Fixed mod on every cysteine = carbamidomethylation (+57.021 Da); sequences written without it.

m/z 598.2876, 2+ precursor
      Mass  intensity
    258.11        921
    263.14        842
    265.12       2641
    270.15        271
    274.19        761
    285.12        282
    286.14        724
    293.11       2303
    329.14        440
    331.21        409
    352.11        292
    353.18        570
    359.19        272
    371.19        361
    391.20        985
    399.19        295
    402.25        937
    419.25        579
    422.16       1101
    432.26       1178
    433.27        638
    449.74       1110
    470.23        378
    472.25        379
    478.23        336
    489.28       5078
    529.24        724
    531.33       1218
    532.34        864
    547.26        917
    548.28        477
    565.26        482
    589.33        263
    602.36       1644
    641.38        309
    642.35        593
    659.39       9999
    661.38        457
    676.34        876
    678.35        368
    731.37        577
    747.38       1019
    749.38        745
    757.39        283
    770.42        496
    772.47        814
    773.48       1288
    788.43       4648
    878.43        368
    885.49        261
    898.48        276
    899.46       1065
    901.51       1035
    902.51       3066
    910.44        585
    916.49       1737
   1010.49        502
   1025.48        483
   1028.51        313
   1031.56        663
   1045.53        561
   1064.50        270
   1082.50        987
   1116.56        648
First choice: LGDYAQEPFR (prob. 90%)
PTMs: none; Molecular formula: C54H78N14O17; Calculated mass: 1194.5669 Da; Error: -5.3 ppm; Backbone bonds with an ion: 7 of 9; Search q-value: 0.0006; Species: Myxococcus xanthus; Neutral mass: 1194.561 Da; Order taken from the database: P8-R10
Identified fragments: b3 = 286.14 | y3 = 419.25 | y4 = 548.28 | y5 = 676.34 | y6 = 747.38 | y7 = 910.44 | y8 = 1025.48 | y9 = 1082.50
Probably mixed in: YVQSSIAEQEGLSQVR, 3+, precursor 598.64. Ions: b2 = 263.14 | y2 = 274.19 | b3 = 391.20 | y3 = 402.25 | b4 = 478.23 | y4 = 489.28 | y5 = 602.36 | y6 = 659.39 | b6 = 678.35 | y7 = 788.43 | b8 = 878.43 | y8 = 916.49 | y9 = 1045.53

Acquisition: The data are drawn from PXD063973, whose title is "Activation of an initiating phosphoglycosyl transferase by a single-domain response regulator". The material is from Myxococcus xanthus DK 1622. Protease for the digest: trypsin. Mass spectrometer Orbitrap Exploris 480, fragmentation HCD.